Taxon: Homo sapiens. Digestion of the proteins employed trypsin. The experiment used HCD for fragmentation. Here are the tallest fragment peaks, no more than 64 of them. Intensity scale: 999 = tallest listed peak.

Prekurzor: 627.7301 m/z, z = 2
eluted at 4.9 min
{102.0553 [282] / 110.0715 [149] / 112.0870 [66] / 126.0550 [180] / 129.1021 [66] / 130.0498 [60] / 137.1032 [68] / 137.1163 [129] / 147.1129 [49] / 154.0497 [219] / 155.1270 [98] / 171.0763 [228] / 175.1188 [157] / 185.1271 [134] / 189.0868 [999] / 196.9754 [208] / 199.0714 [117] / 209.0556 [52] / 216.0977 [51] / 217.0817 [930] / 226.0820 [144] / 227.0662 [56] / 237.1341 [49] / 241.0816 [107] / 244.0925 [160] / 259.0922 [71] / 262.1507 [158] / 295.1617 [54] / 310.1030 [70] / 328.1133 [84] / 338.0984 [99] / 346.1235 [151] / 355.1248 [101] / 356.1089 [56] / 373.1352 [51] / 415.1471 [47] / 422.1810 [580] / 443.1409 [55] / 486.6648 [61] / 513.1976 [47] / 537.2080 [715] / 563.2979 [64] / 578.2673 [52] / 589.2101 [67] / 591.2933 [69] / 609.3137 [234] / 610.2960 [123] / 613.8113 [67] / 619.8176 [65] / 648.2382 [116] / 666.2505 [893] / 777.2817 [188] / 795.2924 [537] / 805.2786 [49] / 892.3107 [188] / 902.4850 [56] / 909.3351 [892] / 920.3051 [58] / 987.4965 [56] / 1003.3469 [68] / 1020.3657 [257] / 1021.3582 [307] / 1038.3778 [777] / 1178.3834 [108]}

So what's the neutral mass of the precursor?
A neutral mass of 1253.446 Da follows from (m/z − 1.00728) × 2.

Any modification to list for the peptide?
Yes. Mods: carbamidomethylation on C8.

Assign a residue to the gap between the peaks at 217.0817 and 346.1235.
The difference is 129.0418, which corresponds to glutamate (E), residue mass 129.0426.

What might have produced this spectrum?
SEENEEDC[Carbamidomethyl]SR - firm

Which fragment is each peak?
* 102.0553 = imm. E
* 112.0870 = imm. R-NH3
* 175.1188 = y1+
* 189.0868 = a2+
* 199.0714 = b2-H2O+
* 216.0977 = int EN-CO
* 217.0817 = b2+
* 226.0820 = int EN-H2O
* 241.0816 = int EE-H2O
* 244.0925 = int EN
* 259.0922 = int EE
* 262.1507 = y2+
* 328.1133 = b3-H2O+
* 346.1235 = b3+
* 355.1248 = int EEN-H2O
* 373.1352 = int EEN
* 422.1810 = y3+
* 443.1409 = b4-NH3+
* 537.2080 = y4+
* 589.2101 = b5+
* 648.2382 = y5-H2O+
* 666.2505 = y5+
* 777.2817 = y6-H2O+
* 795.2924 = y6+
* 892.3107 = y7-NH3+
* 909.3351 = y7+
* 1020.3657 = y8-H2O+
* 1021.3582 = y8-NH3+
* 1038.3778 = y8+

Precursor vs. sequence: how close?
By calculation the m/z is 627.7306, which means an error of -0.8 ppm.

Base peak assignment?
The signal at m/z 189.0868 corresponds to a2+, namely the first 2 residues (SE), charge 1+, minus CO.

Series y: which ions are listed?
y1, y2, y3, y4, y5, y6, y7 and y8.